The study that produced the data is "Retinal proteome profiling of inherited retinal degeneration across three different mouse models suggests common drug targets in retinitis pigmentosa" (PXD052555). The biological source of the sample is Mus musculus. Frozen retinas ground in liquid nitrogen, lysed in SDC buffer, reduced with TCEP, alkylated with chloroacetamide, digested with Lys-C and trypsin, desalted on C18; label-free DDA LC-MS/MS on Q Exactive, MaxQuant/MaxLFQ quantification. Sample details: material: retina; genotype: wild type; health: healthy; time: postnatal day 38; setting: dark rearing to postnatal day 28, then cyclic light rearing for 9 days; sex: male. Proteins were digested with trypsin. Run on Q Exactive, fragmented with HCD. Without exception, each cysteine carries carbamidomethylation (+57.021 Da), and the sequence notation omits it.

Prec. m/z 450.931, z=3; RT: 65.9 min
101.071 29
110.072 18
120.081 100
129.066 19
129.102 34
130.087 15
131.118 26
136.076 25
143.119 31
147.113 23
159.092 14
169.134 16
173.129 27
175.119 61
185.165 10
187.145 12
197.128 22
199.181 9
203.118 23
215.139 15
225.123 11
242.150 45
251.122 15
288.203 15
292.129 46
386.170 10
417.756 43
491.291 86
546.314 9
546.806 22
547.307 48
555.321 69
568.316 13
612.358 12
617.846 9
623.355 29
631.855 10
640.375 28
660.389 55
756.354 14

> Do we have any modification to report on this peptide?
Modifications to report: none.

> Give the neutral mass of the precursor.
The expression (m/z − 1.00728) × 3 evaluates to 1349.771 Da.

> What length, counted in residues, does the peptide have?
The peptide has 12 residues.

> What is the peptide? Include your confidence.
1) AGLQFPVGRIHR | confident, 99%

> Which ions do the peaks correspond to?
101.071 -> a2; 110.072 -> immonium H; 120.081 -> immonium F; 129.066 -> b2; 169.134 -> internal-PV-CO; 175.119 -> y1; 197.128 -> internal-PV; 242.150 -> b3; 417.756 -> y7^2; 491.291 -> y8^2; 546.806 -> y9-NH3^2; 555.321 -> y9^2; 631.855 -> y11-NH3^2; 640.375 -> y11^2

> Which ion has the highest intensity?
m/z 120.081 corresponds to immonium F, i.e. the immonium ion of phenylalanine.

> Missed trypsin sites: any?
missed=1; after R9.

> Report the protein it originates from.
Histone H2A.Z (H2az1, P0C0S6), residues 24 to 35; it is shared, with other genes numbering 1.